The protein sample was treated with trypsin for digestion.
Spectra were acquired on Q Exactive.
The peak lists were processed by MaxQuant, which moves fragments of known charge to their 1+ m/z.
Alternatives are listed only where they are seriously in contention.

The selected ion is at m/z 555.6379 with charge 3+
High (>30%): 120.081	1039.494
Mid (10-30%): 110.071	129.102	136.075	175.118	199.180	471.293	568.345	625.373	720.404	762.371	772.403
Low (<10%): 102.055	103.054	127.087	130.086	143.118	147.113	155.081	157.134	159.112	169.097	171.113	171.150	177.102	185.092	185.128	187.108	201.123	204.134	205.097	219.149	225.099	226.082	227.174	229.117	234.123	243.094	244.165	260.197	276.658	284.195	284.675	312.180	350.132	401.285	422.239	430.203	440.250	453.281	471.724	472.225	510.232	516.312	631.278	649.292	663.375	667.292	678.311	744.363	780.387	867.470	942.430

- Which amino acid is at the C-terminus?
  That is lysine (K).

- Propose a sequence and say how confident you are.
  EALDHTLIFGPPGLGK
ID confidence: 0.99
Alternative assignments: none in contention

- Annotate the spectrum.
  147.113 y1
204.134 y2
159.112 y3^2+
471.293 y5
568.345 y6
284.675 y6^2+
780.387 b7
129.102 y1-H2O
130.086 y1-NH3
187.108 y2-NH3
649.292 b6-H2O
762.371 b7-H2O
102.055 a1
127.087 internal-GP-CO
143.118 internal-GL-CO
155.081 internal-GP
157.134 internal-AL-CO
171.113 internal-GL
177.102 internal-FG-CO
185.128 internal-AL
199.180 internal-LI-CO
201.123 internal-LD-CO
205.097 internal-FG
227.174 internal-LI
229.117 internal-LD
422.239 internal-PPGLG
110.071 immonium H
120.081 immonium F

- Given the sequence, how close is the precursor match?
  Referenced to the computed m/z of 555.6384, the error is -0.9 ppm.

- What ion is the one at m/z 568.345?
  m/z 568.345 is due to y6, that is, the last 6 residues (PPGLGK), charge 1+.

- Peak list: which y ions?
  y1, y2, y3, y5 and y6.

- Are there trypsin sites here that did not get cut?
  No, none.